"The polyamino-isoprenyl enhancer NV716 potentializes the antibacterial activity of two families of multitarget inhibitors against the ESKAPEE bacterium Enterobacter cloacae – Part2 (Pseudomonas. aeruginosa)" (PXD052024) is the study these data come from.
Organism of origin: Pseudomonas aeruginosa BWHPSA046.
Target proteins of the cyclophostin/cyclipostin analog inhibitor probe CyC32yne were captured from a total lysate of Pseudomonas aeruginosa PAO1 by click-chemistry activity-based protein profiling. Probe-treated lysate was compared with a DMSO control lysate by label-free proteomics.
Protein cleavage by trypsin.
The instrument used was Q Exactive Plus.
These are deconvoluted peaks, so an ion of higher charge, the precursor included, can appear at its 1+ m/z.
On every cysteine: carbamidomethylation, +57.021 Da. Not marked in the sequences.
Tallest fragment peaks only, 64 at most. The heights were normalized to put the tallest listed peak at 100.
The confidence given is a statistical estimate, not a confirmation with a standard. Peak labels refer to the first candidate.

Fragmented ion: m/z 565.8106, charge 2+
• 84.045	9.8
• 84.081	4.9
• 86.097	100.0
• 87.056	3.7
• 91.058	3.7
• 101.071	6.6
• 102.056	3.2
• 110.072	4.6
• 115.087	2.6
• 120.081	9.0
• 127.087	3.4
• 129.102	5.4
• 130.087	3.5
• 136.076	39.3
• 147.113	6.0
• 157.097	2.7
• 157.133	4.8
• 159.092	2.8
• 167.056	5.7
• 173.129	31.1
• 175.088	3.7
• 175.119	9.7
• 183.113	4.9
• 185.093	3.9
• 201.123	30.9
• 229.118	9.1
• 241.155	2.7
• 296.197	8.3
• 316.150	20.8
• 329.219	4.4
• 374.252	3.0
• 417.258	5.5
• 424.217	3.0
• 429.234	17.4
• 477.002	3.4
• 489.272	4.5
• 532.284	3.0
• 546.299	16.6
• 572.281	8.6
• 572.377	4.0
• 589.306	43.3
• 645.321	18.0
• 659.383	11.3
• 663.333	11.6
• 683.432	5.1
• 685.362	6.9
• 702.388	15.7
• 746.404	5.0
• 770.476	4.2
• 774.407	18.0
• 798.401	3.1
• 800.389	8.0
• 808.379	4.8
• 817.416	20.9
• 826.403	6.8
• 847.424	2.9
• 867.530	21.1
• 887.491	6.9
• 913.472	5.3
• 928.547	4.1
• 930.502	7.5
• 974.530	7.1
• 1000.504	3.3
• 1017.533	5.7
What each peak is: 175.119 (y1 +R) | 417.258 (y3 +AK[+43.0058]) | 532.284 (y4 +D) | 589.306 (y5 +G) | 702.388 (y6 +I) | 817.416 (y7 +D) | 930.502 (y8 +L) | 1017.533 (y9 +S) | 201.123 (b2 +LS) | 429.234 (b4 +LD) | 572.281 (y5-NH3) | 685.362 (y6-NH3) | 800.389 (y7-NH3) | 913.472 (y8-NH3) | 1000.504 (y9-NH3) | 183.113 (b2-H2O) | 296.197 (b3-H2O) | 173.129 (a2) | 229.118 (LD internal) | 316.150 (SLD internal) | 86.097 (imm. L/I)
Sequence: LSLDIGDAK[+43.0058]R
Match confidence: fairly confident, 90%
Mods: carbamylation on K9 | Calculated monoisotopic mass: 1129.6091 Da | Error: -2.2 ppm | Intensity explained: 55% | Bond coverage: 8 of 9 | Protein match: Methionine--tRNA ligase (metG, Q9HYC7) | Species: Pseudomonas aeruginosa | Precursor neutral mass: 1129.607 Da